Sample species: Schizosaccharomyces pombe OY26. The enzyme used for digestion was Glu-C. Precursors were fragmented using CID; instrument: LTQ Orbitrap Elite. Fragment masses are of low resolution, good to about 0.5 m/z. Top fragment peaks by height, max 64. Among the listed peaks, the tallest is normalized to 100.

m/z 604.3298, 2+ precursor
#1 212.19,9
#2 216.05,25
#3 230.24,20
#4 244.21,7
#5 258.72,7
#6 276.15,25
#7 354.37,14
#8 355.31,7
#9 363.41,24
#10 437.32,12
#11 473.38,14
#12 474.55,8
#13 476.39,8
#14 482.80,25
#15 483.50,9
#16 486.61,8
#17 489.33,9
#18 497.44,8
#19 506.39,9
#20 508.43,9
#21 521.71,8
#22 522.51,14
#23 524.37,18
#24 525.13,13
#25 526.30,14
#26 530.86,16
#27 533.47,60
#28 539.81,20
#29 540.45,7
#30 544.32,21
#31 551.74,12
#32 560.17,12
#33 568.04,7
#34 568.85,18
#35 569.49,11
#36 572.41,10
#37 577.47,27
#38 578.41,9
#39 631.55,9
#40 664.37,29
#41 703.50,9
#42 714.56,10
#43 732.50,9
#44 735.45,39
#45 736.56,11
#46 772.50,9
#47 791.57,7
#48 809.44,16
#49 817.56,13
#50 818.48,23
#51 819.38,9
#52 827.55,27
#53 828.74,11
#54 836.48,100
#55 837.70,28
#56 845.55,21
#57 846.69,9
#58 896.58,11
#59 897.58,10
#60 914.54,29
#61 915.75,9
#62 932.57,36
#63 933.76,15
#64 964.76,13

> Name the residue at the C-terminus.
Residue: glutamate (E).

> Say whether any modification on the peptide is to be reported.
No, none.

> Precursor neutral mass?
M = (m/z − 1.00728) × 2 = 1206.645 Da.

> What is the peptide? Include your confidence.
AATKTASTLSKE
Certainty: near certain, 99%
Runners-up: none

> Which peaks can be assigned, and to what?
836.48: y8
533.47: y10^2
735.45: y7
932.57: b10
664.37: y6
914.54: b10-H2O
577.47: y5
827.55: b9-H2O
482.80: y9^2
276.15: y2
818.48: y8-H2O
845.55: b9
544.32: b6
568.85: y11^2
933.76: b10 isotope
354.37: b4-H2O
526.30: b6-H2O
473.38: b5
736.56: y7 isotope
828.74: b9-H2O isotope
578.41: y5 isotope
846.69: b9 isotope
732.50: b8
819.38: y8-H2O isotope
476.39: y4
244.21: b3

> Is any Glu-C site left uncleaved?
There are none.

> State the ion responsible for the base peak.
The peak at m/z 836.48 comes from y8, that is, the last 8 residues (TASTLSKE), charge 1+.